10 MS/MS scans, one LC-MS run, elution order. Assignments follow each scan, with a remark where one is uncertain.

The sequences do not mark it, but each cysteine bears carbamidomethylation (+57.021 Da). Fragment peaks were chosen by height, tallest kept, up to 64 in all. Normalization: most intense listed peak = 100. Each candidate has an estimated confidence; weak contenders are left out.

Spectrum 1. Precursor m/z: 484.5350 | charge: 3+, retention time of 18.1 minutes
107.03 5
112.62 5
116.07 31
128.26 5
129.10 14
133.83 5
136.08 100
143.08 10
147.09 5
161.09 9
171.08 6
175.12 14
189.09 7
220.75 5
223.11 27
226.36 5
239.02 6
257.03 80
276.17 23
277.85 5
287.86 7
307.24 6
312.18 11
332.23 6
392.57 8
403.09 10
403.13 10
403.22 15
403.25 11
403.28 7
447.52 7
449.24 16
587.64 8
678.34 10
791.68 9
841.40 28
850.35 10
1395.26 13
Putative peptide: STYSYGNDDHHR
Certainty: high, 90%
Error: -2.1 ppm
Protein match: DUF3800 domain-containing protein (G4LX23)
Protein positions: 283-294
Taxon: Schistosoma mansoni
Peaks accounted for: 175.12 = y1, 312.18 = y2, 449.24 = y3, 850.35 = y7, 189.09 = b2, 171.08 = b2-H2O, 161.09 = a2, 136.08 = imm(Y)

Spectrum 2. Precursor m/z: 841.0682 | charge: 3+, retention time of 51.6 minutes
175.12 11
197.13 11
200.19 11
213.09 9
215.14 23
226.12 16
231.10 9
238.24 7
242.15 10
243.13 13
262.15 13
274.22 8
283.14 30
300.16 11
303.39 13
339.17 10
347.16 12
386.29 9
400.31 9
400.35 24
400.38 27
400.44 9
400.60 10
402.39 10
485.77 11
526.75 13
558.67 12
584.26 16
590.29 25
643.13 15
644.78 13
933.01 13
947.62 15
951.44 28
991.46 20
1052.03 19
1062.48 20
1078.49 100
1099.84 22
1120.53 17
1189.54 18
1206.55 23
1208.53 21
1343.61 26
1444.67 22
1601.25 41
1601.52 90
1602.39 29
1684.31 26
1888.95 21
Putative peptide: GPQLNYYQLTHQSQCLAQESR
Certainty: high, 90%
Error: +0.5 ppm
Protein match: Calcium-transporting ATPase (A0A3Q0KMK3)
Protein positions: 871-891
Taxon: Schistosoma mansoni
Peaks accounted for: 175.12 = y1, 262.15 = y2, 590.29 = y5, 991.46 = y8, 1078.49 = y9, 1206.55 = y10, 1343.61 = y11, 1444.67 = y12, 283.14 = b3, 1189.54 = y10-NH3

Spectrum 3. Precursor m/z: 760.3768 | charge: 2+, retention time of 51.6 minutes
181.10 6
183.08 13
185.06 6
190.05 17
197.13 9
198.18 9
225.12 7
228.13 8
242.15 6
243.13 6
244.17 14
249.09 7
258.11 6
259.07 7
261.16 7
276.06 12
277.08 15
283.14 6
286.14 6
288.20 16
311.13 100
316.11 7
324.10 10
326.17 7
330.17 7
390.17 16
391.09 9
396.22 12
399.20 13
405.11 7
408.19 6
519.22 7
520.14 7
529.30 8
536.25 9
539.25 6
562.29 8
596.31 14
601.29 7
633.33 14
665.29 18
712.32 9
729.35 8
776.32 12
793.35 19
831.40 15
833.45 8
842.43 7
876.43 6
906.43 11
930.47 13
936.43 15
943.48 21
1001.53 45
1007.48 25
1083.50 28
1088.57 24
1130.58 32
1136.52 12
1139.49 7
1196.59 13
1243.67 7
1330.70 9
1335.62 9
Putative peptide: (+42.01)-M(+15.99)LESPATVASATQR
Certainty: moderate, 75%
Next best: M(+15.99)EISLVCENALPK, very low, 10%
Peaks accounted for for the leading candidate: 562.29 = y5, 633.33 = y6, 833.45 = y8, 1001.53 = y10, 1088.57 = y11, 1330.70 = y13, 190.05 = b1, 519.22 = b4

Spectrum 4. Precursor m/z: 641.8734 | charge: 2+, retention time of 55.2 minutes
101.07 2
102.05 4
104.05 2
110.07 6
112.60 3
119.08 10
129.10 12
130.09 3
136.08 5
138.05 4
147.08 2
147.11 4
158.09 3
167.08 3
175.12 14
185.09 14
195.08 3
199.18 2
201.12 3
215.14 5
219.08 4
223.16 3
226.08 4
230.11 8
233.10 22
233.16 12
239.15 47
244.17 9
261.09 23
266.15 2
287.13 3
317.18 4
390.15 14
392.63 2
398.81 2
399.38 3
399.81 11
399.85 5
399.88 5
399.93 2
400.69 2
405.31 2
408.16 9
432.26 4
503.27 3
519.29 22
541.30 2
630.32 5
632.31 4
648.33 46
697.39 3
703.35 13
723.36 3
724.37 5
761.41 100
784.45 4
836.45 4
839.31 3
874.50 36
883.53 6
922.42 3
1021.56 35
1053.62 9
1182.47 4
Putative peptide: TQGLVDLQALPK
Certainty: high, 90%
Error: +2.3 ppm
Protein match: SBF2 domain-containing protein (A0A3Q0KMZ7)
Protein positions: 371-382
Taxon: Schistosoma mansoni
Peaks accounted for: 147.11 = y1, 244.17 = y2, 784.45 = y7, 883.53 = y8, 1053.62 = y10, 230.11 = b2, 287.13 = b3, 129.10 = y1-H2O, 130.09 = y1-NH3, 1021.56 = b10-H2O, 101.07 = imm(Q)
Apparently also in the isolation window: EMFIIESGTVR (2+, m/z 641.33): 175.12 = y1, 261.09 = b2, 408.16 = b3, 432.26 = y4, 519.29 = y5, 648.33 = y6, 761.41 = y7, 874.50 = y8

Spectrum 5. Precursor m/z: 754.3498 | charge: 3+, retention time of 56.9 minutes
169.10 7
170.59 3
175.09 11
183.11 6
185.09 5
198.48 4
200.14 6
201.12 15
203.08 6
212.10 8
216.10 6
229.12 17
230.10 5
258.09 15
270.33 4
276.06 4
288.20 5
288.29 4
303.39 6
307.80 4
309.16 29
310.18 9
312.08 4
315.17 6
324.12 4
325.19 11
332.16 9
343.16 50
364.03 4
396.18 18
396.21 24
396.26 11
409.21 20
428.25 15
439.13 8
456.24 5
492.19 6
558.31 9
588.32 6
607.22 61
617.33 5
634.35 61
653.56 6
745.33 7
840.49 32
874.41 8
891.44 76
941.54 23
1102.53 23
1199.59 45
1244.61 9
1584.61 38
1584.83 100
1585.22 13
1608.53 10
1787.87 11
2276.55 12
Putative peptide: LDNLPAYCDPPNPCPLNYK
Certainty: high, 90%
Error: -0.8 ppm
Protein match: Neuroendocrine protein 7B2 (A0A3Q0KHK1)
Protein positions: 203-221
Taxon: Schistosoma mansoni
Peaks accounted for: 310.18 = y2, 634.35 = y5, 891.44 = y7, 1102.53 = y9, 1199.59 = y10, 229.12 = b2, 343.16 = b3, 456.24 = b4, 617.33 = y5-NH3, 874.41 = y7-NH3, 201.12 = a2, 315.17 = a3, 428.25 = a4, 309.16 = int PPN, 325.19 = int NLP, 332.16 = int PAY, 439.13 = int YCD, 492.19 = int PAYC, 607.22 = int PAYCD, 745.33 = int PCPLNY

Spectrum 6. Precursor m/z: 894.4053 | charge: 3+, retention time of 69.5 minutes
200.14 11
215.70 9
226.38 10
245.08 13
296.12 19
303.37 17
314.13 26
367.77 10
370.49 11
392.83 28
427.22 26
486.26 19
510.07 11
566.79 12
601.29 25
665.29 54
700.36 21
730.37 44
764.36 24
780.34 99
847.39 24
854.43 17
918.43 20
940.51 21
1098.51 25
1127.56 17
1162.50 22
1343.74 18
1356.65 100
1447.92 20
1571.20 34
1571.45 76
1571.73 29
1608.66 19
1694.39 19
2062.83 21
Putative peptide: (+42.01)-TSTIERPIWDDVDEAM(+15.99)VDEVM(+15.99)R
Certainty: low, 60%
Next best: something else, low, 40%
Peaks accounted for: 665.29 = y5, 764.36 = y6, 730.37 = b6, 940.51 = b8, 1356.65 = b11, 486.26 = y4-CH4SO, 601.29 = y5-CH4SO, 700.36 = y6-CH4SO, 918.43 = y8-CH4SO, 1162.50 = y10-CH4SO, 314.13 = b3-H2O, 427.22 = b4-H2O

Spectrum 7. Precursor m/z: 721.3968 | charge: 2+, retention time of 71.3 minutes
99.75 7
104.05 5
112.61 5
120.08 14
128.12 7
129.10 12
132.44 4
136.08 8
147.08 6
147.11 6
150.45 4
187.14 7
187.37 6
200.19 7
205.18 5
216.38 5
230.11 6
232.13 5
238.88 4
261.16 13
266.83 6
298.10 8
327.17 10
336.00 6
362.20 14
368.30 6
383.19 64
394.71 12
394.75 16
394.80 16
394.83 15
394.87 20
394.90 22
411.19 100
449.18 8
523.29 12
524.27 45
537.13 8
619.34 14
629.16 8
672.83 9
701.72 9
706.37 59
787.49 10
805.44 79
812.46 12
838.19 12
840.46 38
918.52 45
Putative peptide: (-17.03)-QADLLIVSGTVTNK
Certainty: very high, 99%
Error: -2.3 ppm
Protein match: Putative nadh-plastoquinone oxidoreductase (G4V5Q1)
Protein positions: 110-123
Taxon: Schistosoma mansoni
Peaks accounted for: 147.11 = y1, 261.16 = y2, 362.20 = y3, 619.34 = y6, 706.37 = y7, 805.44 = y8, 918.52 = y9, 298.10 = b3, 411.19 = b4, 524.27 = b5, 129.10 = y1-H2O, 394.71 = y8-NH3²⁺, 383.19 = a4

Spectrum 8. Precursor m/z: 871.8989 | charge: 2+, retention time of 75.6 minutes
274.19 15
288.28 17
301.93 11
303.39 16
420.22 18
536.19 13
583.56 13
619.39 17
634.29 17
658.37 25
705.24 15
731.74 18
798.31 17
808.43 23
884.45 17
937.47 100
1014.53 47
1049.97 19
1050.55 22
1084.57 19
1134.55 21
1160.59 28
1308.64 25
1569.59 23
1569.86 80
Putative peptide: DMSTEELEQFISTGR
Certainty: high, 90%
Error: +0.2 ppm
Protein match: Isoleucine--tRNA ligase, cytoplasmic (A0A3Q0KEX5)
Protein positions: 946-960
Taxon: Schistosoma mansoni
Peaks accounted for: 420.22 = y4, 808.43 = y7, 937.47 = y8, 1050.55 = y9, 1308.64 = y11

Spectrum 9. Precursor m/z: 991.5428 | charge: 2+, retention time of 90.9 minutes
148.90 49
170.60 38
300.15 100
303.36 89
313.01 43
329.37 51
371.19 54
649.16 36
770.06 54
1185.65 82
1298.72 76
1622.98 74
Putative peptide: DALAAELLNAQQELLELK
Certainty: low, 60%
Next best: something else, low, 40%
Peaks accounted for: 1185.65 = y10, 1298.72 = y11, 300.15 = b3, 371.19 = b4

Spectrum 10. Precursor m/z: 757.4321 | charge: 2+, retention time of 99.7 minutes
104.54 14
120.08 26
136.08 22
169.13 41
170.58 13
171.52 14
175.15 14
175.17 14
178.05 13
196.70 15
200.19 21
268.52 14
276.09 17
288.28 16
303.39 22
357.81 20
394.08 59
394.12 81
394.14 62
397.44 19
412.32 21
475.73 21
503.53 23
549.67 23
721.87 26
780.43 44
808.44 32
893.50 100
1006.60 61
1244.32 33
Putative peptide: (-17.03)-QISPVLLLDLYTR
Certainty: high, 90%
Error: -3.7 ppm
Peaks accounted for: 780.43 = y6, 893.50 = y7, 1006.60 = y8, 136.08 = imm(Y)

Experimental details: organism=Schistosoma mansoni. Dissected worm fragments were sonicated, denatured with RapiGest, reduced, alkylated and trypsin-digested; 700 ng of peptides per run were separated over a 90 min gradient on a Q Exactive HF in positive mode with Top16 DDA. The digestion used trypsin. The spectra were recorded on Q Exactive HF.